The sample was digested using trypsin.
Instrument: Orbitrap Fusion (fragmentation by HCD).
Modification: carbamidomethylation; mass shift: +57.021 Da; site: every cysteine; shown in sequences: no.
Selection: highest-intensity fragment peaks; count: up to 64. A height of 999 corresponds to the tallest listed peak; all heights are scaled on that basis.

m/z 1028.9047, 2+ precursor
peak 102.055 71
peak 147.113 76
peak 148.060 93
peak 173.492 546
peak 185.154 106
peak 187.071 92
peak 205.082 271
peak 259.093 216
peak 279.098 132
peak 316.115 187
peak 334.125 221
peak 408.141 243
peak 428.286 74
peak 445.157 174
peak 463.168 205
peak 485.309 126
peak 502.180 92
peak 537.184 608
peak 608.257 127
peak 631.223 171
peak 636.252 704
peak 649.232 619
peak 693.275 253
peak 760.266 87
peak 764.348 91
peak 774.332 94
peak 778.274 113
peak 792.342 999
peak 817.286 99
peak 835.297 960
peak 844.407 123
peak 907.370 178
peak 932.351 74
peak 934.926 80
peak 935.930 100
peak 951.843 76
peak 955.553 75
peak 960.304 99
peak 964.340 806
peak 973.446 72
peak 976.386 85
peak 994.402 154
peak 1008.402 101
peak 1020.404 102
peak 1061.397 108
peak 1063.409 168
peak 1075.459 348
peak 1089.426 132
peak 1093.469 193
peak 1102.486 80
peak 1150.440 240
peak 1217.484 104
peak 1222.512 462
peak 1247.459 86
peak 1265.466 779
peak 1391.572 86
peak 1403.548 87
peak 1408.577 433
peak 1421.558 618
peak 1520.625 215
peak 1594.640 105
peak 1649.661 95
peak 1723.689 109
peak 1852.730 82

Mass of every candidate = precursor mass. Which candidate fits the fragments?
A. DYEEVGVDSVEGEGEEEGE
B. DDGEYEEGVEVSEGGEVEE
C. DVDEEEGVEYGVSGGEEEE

Best fit: A

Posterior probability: 0.99
Labelled peaks: 148.060 y1, 205.082 y2, 334.125 y3, 463.168 y4, 649.232 y6, 778.274 y7, 835.297 y8, 964.340 y9, 1063.409 y10, 1150.440 y11, 1265.466 y12, 1421.558 y14, 1520.625 y15, 1649.661 y16, 279.098 b2, 408.141 b3, 537.184 b4, 636.252 b5, 693.275 b6, 792.342 b7, 907.370 b8, 994.402 b9, 1093.469 b10, 1222.512 b11, 1408.577 b13, 1594.640 b15, 1723.689 b16, 1852.730 b17, 187.071 y2-H2O, 316.115 y3-H2O, 445.157 y4-H2O, 631.223 y6-H2O, 760.266 y7-H2O, 817.286 y8-H2O, 1247.459 y12-H2O, 1403.548 y14-H2O, 774.332 b7-H2O, 976.386 b9-H2O, 1075.459 b10-H2O, 608.257 a5, 764.348 a7, 259.093 internal EE, 102.055 E immonium